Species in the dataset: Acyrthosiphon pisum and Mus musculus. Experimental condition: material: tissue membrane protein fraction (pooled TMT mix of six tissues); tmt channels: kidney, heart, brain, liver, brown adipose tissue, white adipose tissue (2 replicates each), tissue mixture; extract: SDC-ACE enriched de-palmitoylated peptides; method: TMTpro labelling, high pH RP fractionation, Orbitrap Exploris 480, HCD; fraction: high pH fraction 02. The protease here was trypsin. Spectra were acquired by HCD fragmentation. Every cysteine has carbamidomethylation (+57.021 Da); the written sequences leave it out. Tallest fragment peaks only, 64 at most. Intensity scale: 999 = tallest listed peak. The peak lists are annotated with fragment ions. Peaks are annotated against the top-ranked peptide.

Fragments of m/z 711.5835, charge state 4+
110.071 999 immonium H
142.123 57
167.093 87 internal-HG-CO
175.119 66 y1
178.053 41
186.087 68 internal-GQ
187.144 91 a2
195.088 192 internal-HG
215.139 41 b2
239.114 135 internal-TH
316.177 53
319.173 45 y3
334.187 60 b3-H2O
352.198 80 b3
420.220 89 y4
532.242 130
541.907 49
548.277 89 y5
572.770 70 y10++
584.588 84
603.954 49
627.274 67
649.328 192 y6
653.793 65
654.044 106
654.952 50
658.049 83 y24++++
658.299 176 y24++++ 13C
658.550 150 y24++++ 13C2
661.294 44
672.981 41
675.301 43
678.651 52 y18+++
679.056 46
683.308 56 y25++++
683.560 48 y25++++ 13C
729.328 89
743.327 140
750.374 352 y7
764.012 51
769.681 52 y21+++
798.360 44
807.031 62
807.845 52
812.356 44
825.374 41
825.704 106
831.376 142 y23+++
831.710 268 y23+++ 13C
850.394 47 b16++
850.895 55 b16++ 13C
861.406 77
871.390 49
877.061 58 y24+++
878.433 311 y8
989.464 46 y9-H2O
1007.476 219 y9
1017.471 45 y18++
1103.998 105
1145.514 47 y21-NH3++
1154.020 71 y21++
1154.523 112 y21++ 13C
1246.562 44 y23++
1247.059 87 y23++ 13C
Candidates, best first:
#1 ITHGQTGDTTRHSYSGHEQTTQTGSR 99%
Elemental formula: C114H179N41O45
Mass error: +2.5 ppm
Cleavages seen: 14 of 25
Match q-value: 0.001
Protein match: Filaggrin-2 (FLG2, Q5D862)
Protein positions: 1542-1567
Protein's organism: Homo sapiens